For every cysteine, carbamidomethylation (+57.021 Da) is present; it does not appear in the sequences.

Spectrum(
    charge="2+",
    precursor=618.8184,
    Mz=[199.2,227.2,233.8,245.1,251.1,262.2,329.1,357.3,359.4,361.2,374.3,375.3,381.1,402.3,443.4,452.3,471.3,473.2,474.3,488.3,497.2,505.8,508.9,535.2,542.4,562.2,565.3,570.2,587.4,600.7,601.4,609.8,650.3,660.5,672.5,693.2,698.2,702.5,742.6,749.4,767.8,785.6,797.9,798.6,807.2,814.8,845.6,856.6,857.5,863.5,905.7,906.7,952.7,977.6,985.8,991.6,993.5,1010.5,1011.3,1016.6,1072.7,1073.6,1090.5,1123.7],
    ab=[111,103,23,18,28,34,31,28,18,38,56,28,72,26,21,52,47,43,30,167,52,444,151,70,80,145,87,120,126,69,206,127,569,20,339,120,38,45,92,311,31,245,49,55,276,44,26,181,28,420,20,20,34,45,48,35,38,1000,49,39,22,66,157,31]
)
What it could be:
1. LLFNVDCEVK (0.99)
PTMs: only the fixed ones | Elemental formula: C55H89N13O17S | Precursor mass error: +0.2 ppm | Share of listed intensity explained: 57% | Bonds covered: 8 of 9 | From protein: Hippurate hydrolase (hipO, A0A0H3K820) | Organism: Staphylococcus aureus | Neutral mass: 1235.622 Da | Residues the ladder does not order: C7-E8
Matched peaks: 1010.5 y8, 650.3 y5, 505.8 y8^2, 863.5 y7, 749.4 y6, 488.3 b4, 1090.5 b9, 562.2 y9^2, 609.8 precursor-H2O^2, 587.4 b5, 199.2 a2, 227.2 b2, 535.2 y4, 374.3 b3, 1011.3 y8 isotope, 471.3 b4-NH3, 702.5 b6, 993.5 y8-NH3, 991.6 b8, 1123.7 y9

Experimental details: Sample: Staphylococcus aureus subsp. aureus str. Newman. Sample conditions: strain: Newman; material: cells; medium: chemically defined medium without methionine; treatment: methionine addition after methionine deprivation; dose: 10 mM methionine. Enzymatic digestion was performed using trypsin. Fragment masses are of low resolution, good to about 0.5 m/z.